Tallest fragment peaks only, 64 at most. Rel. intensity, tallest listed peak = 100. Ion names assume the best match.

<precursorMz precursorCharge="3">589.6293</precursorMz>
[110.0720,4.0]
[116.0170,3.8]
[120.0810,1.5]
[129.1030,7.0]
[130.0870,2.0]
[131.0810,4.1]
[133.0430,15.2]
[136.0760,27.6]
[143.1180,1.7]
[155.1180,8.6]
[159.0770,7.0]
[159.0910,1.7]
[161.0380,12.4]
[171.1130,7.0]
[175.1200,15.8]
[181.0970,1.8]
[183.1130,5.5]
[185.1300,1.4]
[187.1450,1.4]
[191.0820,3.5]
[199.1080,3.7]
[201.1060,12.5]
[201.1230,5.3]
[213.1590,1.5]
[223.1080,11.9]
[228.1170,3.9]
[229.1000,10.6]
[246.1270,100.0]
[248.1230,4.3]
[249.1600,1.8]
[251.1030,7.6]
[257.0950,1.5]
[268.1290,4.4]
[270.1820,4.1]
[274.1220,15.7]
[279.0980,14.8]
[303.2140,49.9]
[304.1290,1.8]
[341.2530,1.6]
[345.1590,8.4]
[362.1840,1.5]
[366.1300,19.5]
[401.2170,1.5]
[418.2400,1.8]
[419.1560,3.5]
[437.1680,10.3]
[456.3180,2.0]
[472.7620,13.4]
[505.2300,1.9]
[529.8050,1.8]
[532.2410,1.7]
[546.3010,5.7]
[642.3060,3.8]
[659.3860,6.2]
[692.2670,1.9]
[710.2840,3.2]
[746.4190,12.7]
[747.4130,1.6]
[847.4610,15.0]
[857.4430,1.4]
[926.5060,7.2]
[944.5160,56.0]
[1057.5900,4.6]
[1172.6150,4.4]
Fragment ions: 131.0810 (internal-AS-CO), 133.0430 (a1), 136.0760 (Y immonium), 159.0770 (internal-AS), 171.1130 (internal-PT-CO), 175.1200 (y1), 181.0970 (internal-PT-H2O), 183.1130 (internal-SL-H2O), 185.1300 (internal-IA), 199.1080 (internal-PT), 201.1230 (internal-SL), 223.1080 (internal-SY-CO), 246.1270 (a2), 251.1030 (internal-SY), 274.1220 (b2), 279.0980 (internal-YD), 303.2140 (y2), 345.1590 (b3), 366.1300 (internal-SYD), 401.2170 (y3-NH3), 418.2400 (y3), 437.1680 (internal-ASYD), 472.7620 (y8++), 546.3010 (y4), 642.3060 (internal-PTSLQD), 659.3860 (y5), 692.2670 (b6-H2O), 710.2840 (b6), 746.4190 (y6), 847.4610 (y7), 926.5060 (y8-H2O), 944.5160 (y8), 1057.5900 (y9), 1172.6150 (y10)
Top hit: C[+57.0215]IASYDLPTSLQDKR
Estimated confidence: 99%
Other contenders: none
PTMs: carbamidomethylation on C1
Molecular formula: C75H123N21O26S
Matched intensity: 81%
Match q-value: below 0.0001
Protein match: Pentafunctional AROM polypeptide (aro-1, Q8X071)
Organism: Neurospora crassa
Precursor neutral mass: 1765.866 Da

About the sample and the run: Taxonomy: Neurospora crassa. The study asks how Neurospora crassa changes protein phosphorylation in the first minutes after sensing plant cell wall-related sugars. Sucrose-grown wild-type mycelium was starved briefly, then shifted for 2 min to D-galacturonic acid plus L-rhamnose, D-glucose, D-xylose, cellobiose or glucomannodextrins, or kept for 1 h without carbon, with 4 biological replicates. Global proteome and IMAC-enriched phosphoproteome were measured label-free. Sample details: strain: FGSC 2489; genotype: wild type; medium: Vogel's salts, pre-grown on 2% sucrose; treatment: D-galacturonic acid + L-rhamnose; dose: 1 mM each; time: 2 minute. Enzyme used for proteolysis: trypsin. The peptides were measured on Q Exactive.